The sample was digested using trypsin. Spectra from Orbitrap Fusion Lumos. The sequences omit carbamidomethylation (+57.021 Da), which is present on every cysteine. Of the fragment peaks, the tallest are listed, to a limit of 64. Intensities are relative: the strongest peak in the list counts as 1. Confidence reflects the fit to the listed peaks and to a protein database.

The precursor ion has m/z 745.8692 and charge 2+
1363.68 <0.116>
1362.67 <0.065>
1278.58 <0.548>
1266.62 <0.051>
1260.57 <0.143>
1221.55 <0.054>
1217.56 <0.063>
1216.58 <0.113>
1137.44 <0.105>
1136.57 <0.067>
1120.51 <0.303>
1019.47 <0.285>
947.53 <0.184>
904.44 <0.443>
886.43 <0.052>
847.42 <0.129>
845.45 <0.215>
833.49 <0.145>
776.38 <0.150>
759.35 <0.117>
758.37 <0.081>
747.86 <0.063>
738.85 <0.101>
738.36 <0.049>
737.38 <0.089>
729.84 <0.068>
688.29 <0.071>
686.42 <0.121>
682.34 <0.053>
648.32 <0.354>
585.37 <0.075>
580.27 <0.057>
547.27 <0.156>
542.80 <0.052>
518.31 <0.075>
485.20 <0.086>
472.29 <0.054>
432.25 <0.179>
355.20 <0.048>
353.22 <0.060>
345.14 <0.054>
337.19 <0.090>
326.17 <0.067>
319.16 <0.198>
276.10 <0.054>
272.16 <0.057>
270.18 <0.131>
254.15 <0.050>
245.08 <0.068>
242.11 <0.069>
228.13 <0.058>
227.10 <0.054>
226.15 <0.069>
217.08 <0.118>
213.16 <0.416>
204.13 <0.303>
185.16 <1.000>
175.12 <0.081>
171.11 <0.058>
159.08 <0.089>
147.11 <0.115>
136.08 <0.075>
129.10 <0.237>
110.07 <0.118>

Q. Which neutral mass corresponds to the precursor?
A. Neutral mass: 1489.724 Da; formula: (m/z − 1.00728) × 2.

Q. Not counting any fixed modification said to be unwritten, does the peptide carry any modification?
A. Nope.

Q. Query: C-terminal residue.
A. Lysine, K.

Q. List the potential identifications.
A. VLGTTDGAQTDLDGK
Assignment confidence: 99%

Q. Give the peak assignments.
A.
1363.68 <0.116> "?"
1362.67 <0.065> "?"
1278.58 <0.548> "y13"
1266.62 <0.051> "?"
1260.57 <0.143> "y13-18"
1221.55 <0.054> "?"
1217.56 <0.063> "?"
1216.58 <0.113> "?"
1137.44 <0.105> "?"
1136.57 <0.067> "?"
1120.51 <0.303> "y11"
1019.47 <0.285> "y10"
947.53 <0.184> "?"
904.44 <0.443> "y9"
886.43 <0.052> "y9-18"
847.42 <0.129> "y8"
845.45 <0.215> "?"
833.49 <0.145> "?"
776.38 <0.150> "y7"
759.35 <0.117> "y7-17"
758.37 <0.081> "y7-18"
747.86 <0.063> "?"
738.85 <0.101> "?"
738.36 <0.049> "?"
737.38 <0.089> "?"
729.84 <0.068> "?"
688.29 <0.071> "?"
686.42 <0.121> "?"
682.34 <0.053> "?"
648.32 <0.354> "y6"
585.37 <0.075> "?"
580.27 <0.057> "?"
547.27 <0.156> "y5"
542.80 <0.052> "?"
518.31 <0.075> "?"
485.20 <0.086> "?"
472.29 <0.054> "?"
432.25 <0.179> "y4"
355.20 <0.048> "?"
353.22 <0.060> "b4-18"
345.14 <0.054> "QTD internal"
337.19 <0.090> "?"
326.17 <0.067> "?"
319.16 <0.198> "y3"
276.10 <0.054> "?"
272.16 <0.057> "LGT internal"
270.18 <0.131> "b3"
254.15 <0.050> "LGT-18 internal"
245.08 <0.068> "?"
242.11 <0.069> "?"
228.13 <0.058> "?"
227.10 <0.054> "?"
226.15 <0.069> "?"
217.08 <0.118> "TD internal"
213.16 <0.416> "b2"
204.13 <0.303> "y2"
185.16 <1.000> "a2"
175.12 <0.081> "?"
171.11 <0.058> "LG internal"
159.08 <0.089> "GT internal"
147.11 <0.115> "y1"
136.08 <0.075> "?"
129.10 <0.237> "y1-18"
110.07 <0.118> "?"
Probably mixed in: KPEYQPTEFPVR [z=2] - 175.12: y1 | 226.15: b2 | 355.20: b3 | 518.31: y4 | 845.45: y7 | 1136.57: y9 | 1362.67: y11